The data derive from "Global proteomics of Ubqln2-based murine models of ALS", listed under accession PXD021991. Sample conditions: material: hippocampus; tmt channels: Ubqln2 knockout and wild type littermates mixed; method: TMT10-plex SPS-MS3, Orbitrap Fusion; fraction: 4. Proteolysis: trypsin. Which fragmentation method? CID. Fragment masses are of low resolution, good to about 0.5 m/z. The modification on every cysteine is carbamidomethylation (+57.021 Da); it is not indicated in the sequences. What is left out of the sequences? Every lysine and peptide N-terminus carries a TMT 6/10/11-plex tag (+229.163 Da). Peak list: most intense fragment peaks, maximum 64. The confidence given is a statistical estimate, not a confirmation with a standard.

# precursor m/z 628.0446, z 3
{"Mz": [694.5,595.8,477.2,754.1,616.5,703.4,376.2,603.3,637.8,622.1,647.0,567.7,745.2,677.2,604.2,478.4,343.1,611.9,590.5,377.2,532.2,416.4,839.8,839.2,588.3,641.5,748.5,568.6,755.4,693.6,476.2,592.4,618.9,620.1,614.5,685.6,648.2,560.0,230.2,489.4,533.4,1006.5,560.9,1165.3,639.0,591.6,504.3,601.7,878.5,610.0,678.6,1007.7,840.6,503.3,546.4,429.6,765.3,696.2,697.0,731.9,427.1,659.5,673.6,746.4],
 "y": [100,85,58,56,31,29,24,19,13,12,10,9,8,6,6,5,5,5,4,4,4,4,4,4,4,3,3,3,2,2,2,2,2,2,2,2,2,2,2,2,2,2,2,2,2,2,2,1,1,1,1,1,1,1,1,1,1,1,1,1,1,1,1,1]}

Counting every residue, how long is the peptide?
It contains 15 residues.

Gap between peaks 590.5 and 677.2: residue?
The step is 86.7; serine (S) has residue mass 87.0 and matches it.

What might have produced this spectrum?
LPGQPNGLGAASITK
Match probability: 0.99

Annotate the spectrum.
343.1 = b1 | 376.2 = y1 | 377.2 = y1 isotope | 477.2 = y2 | 478.4 = y2 isotope | 532.2 = b9++ | 567.7 = b10++ | 590.5 = y3 | 591.6 = y3 isotope | 603.3 = b11++ | 622.1 = prec-H2O+++ | 637.8 = b12-H2O++ | 647.0 = b12++ | 677.2 = y4 | 693.6 = y12++ | 694.5 = b13-H2O++ | 703.4 = b13++ | 748.5 = y5 | 754.1 = b14++

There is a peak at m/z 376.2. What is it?
mz=376.2; ion=y1; description=the last residue (K), charge 1+

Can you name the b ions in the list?
b1, b9, b10, b11, b12, b13 and b14.